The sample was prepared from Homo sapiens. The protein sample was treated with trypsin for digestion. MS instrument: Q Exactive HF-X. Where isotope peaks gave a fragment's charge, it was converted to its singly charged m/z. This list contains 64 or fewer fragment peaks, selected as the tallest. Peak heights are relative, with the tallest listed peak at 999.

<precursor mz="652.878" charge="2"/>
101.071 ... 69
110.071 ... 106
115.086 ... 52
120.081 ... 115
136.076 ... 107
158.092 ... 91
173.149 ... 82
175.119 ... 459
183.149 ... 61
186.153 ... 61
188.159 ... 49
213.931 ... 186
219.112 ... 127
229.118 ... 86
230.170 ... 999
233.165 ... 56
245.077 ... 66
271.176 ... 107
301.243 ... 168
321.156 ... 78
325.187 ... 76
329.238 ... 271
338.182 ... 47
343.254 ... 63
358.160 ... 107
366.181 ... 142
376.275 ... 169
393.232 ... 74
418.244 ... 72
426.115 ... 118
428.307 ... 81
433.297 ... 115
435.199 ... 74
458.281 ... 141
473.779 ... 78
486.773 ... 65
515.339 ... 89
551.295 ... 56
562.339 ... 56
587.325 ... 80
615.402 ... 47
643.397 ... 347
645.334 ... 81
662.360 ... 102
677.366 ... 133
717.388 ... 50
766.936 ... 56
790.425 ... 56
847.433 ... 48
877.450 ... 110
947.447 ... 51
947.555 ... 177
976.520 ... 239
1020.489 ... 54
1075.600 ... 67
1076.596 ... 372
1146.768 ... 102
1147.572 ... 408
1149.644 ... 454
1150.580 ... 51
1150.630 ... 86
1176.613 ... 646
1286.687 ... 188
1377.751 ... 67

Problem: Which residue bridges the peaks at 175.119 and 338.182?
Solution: The gap comes to 163.063. The residue that fits is tyrosine (Y), residue mass 163.063.

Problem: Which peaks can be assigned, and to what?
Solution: 101.071 imm. Q, 136.076 imm. Y, 158.092 y1-17, 175.119 y1, 230.170 cleaved tag, 301.243 a1, 321.156 y2-17, 325.187 int. PLN, 329.238 b1, 338.182 y2, 428.307 b2, 435.199 y3-17, 515.339 b3, 615.402 a4, 643.397 b4, 645.334 y5-17, 662.360 y5, 790.425 y6, 877.450 y7, 976.520 y8

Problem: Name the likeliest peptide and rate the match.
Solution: [+229.1629]-VVSQPLNYR (0.99)

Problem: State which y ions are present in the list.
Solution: y1, y2, y5, y6, y7 and y8.

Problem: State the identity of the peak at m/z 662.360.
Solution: That's y5 at m/z 662.360, in other words the last 5 residues (PLNYR), charge 1+.

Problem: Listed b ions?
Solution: b1, b2, b3 and b4.